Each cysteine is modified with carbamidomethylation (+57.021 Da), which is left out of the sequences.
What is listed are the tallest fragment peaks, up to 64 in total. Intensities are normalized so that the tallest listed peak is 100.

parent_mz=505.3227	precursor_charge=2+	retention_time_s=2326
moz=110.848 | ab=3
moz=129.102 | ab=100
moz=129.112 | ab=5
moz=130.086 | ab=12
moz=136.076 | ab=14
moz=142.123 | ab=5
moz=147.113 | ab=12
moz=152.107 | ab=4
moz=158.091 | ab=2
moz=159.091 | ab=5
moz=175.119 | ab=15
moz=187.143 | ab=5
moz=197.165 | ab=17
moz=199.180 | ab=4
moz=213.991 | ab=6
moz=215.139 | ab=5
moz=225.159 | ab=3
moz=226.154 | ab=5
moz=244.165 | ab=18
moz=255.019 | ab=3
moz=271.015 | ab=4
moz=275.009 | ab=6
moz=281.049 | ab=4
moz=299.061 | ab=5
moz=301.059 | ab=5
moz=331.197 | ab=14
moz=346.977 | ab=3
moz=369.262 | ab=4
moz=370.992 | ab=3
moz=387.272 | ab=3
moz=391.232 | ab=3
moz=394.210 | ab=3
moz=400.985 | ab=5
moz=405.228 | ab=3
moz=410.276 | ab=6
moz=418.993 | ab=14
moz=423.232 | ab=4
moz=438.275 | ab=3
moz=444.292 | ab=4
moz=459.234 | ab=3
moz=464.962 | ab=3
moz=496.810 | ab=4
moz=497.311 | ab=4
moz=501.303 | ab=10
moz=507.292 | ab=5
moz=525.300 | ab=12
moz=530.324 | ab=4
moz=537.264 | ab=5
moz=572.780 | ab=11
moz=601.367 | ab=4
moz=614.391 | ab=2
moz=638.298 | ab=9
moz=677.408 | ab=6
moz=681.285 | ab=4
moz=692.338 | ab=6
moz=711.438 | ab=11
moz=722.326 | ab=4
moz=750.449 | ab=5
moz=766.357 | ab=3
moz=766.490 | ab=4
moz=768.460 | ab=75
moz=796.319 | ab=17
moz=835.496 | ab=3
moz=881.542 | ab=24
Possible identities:
- KIGPLGLSPK	0.99
PTMs: none
Molecular formula: C47H84N12O12
Monoisotopic mass: 1008.6332 Da
Species: Homo sapiens
Peak assignments: 147.113 [y1], 244.165 [y2], 331.197 [y3], 501.303 [y5], 614.391 [y6], 711.438 [y7], 768.460 [y8], 881.542 [y9], 766.490 [b8], 129.102 [y1-H2O], 130.086 [y1-NH3], 226.154 [y2-H2O], 750.449 [y8-H2O], 225.159 [b2-NH3], 496.810 [p-NH3(2+)], 497.311 [p-NH3(2+)+i]

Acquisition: The sample comes from Homo sapiens. Tandem mass spectra were obtained by HCD.